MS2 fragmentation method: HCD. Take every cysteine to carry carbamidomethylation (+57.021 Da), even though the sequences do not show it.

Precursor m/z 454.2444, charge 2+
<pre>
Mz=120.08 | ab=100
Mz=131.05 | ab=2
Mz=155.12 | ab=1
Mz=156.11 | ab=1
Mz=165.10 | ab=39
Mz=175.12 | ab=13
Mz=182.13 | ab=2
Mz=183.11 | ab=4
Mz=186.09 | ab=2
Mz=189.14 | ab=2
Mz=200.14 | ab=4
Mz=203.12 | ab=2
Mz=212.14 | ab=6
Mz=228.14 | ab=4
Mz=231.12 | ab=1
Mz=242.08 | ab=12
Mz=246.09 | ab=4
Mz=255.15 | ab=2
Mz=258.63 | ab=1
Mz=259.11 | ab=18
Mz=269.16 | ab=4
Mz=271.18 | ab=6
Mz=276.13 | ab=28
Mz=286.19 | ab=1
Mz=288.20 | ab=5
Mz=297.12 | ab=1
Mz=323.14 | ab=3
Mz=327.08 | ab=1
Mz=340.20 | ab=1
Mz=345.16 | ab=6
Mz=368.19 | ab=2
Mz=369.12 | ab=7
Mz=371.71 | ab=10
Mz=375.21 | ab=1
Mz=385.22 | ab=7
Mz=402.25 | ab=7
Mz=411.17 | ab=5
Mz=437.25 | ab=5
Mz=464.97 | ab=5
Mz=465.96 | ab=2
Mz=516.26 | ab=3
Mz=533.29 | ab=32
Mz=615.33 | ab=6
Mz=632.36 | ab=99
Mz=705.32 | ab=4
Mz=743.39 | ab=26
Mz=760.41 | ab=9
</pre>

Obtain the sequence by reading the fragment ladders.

With a charge of 2+, the precursor at m/z 454.2444 amounts to 906.474 Da as a neutral molecule.

y ladder, starting at 19.018 for water plus a proton, read from the C-terminus:
y1 175.12: +156.10 = R
y2 288.20: +113.08 = L/I
y3 402.25: +114.05 = N
y4 533.29: +131.04 = M
y5 632.36: +99.07 = V
y6 760.41: +128.05 = Q
Intact peptide (MH+) less the final y ion: 147.07 = F

b series, read from the N-terminus, starting from a proton (1.007):
b2 276.13: +275.12 = a mass that would fit F + Q, or K + M(+15.99)
b3 375.21: +99.08 = V

The sequence assigned to this spectrum is FQVMNLR, and its computed mass is 906.475 Da. Caveat: nothing in these steps tells L from I.

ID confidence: confident, 99%
Labelled peaks:
ion	m/z
y1	175.12
y2	288.20
y3	402.25
y4	533.29
y5	632.36
y6	760.41
b2	276.13
b3	375.21
y2-NH3	271.18
y3-NH3	385.22
y4-NH3	516.26
y4-NH3++	258.63
y5-NH3	615.33
y6-NH3	743.39
b2-NH3	259.11
int(QV-CO)	200.14
int(VM-CO)	203.12
int(QV)	228.14
int(VM)	231.12
int(MN)	246.09
int(VMN)	345.16
imm F	120.08